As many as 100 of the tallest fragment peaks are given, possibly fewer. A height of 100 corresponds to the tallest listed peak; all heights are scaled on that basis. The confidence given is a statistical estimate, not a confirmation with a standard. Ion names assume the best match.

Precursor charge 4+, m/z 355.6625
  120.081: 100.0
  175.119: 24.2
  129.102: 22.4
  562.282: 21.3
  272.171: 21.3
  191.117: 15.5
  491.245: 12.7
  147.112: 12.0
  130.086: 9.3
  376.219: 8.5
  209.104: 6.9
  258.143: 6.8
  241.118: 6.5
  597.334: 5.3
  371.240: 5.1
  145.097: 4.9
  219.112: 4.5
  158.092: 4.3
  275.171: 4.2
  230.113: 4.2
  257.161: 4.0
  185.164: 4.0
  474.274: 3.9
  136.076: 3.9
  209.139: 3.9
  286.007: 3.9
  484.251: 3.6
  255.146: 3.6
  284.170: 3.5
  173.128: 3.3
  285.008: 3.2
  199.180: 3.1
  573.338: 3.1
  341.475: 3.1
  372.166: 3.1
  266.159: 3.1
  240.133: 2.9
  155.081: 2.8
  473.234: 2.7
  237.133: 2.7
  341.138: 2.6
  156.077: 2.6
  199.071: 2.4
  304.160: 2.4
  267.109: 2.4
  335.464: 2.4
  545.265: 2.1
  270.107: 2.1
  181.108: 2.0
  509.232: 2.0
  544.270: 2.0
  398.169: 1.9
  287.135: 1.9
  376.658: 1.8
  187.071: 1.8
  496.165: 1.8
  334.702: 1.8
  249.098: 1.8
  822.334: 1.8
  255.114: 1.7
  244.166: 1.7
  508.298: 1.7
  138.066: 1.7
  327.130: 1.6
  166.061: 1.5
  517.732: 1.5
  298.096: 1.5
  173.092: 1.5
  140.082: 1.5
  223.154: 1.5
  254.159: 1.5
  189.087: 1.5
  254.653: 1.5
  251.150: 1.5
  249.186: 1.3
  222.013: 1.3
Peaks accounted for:
m/z 136.08: immonium Y
m/z 158.09: y1-NH3
m/z 175.12: y1
m/z 181.11: a2
m/z 209.10: b2
m/z 254.16: y2-H2O
m/z 254.65: y4^2+
m/z 255.11: b4^2+
m/z 255.15: y2-NH3
m/z 272.17: y2
m/z 371.24: y3
m/z 372.17: b3
m/z 376.66: b6^2+
m/z 508.30: y4
Assignment: HAYHQDC(+57.02)HVPR (confidence 0.99)
Molecular formula: C60H86N22O17S
Calculated monoisotopic mass: 1418.6262 Da
Precursor mass error: -3.7 ppm
Matched intensity: 19%
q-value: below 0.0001
Protein match: PHD finger protein 1 (Phf1, Q9Z1B8)
Taxon: Mus musculus
Stretches of unproven order: H1-A2, Q5-D6

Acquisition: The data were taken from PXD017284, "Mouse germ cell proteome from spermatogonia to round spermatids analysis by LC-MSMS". The sample originates from Mus musculus. Sample conditions: material: male germ cells; time: round spermatids; fraction: fraction 1. The enzyme used for digestion was trypsin. How were the spectra acquired? On Q Exactive HF, using HCD.